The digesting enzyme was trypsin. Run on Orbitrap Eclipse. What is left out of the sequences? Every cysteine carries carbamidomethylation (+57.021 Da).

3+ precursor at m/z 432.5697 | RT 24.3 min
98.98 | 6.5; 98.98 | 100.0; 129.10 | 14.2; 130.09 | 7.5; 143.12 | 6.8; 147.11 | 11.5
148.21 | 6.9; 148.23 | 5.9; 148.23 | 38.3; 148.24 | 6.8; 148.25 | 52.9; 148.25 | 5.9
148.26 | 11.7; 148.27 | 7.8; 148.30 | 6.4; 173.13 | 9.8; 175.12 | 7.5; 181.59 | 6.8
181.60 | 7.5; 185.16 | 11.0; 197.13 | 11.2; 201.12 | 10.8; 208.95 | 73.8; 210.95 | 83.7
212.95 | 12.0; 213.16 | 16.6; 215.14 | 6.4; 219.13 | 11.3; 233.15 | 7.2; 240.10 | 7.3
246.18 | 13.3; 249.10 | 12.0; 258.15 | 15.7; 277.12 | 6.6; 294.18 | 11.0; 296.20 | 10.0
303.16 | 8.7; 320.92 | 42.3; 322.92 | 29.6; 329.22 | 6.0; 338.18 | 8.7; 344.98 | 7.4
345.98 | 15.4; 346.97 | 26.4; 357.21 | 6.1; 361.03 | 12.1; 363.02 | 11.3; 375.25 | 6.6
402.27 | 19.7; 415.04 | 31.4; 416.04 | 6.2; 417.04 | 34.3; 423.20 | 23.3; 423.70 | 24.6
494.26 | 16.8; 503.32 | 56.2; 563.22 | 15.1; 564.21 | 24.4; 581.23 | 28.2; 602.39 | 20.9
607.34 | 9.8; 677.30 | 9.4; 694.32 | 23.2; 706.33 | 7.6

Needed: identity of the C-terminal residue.
Lysine, K.

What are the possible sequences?
QHEGEIVTGVVK (near certain)

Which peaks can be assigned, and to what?
147.11 is y1 +K | 246.18 is y2 +V | 173.13 is y3(2+) +V | 402.27 is y4 +G | 503.32 is y5 +T | 602.39 is y6 +V | 581.23 is b5 | 694.32 is b6 +I | 129.10 is y1-18 | 130.09 is y1-17 | 249.10 is b2-17 | 563.22 is b5-18 | 564.21 is b5-17 | 258.15 is internal VTG | 357.21 is internal VTGV

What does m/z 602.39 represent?
Peak m/z 602.39 -> y6: the last 6 residues (VTGVVK), charge 1+.

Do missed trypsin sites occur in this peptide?
None present.